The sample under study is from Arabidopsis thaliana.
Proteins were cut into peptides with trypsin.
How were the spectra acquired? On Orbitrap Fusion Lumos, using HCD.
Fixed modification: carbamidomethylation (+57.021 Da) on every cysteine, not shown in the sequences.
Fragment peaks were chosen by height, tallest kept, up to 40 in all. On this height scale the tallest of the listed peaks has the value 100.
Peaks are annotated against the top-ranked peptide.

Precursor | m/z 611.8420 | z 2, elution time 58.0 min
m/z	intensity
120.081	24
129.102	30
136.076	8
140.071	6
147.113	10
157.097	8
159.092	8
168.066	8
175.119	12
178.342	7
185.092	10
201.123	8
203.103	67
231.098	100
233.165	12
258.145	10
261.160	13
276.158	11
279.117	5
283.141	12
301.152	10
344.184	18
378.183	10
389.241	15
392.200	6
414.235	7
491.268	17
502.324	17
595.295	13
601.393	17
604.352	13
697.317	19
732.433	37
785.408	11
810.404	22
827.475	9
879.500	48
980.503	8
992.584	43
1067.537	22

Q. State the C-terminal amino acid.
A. Lysine, written K.

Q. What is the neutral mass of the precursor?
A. 1221.669 Da, i.e. (m/z − 1.00728) × 2.

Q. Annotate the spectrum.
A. y1 at 147.113; y2 at 276.158; y3 at 389.241; y4 at 502.324; y5 at 601.393; y6 at 732.433; y7 at 879.500; y8 at 992.584; b2 at 231.098; b3 at 344.184; y1-H2O at 129.102; y2-H2O at 258.145; a2 at 203.103; LF-CO internal at 233.165; LF internal at 261.160; FM internal at 279.117; FMV internal at 378.183; LFM internal at 392.200; LFMV internal at 491.268; immonium F at 120.081

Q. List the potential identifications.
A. TELFMVLIEK
Reliability: very strong
Runners-up: none

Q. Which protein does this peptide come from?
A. CBBY-like protein (CBBY, Q94K71), residues 162 to 171 (shared; other genes: 4).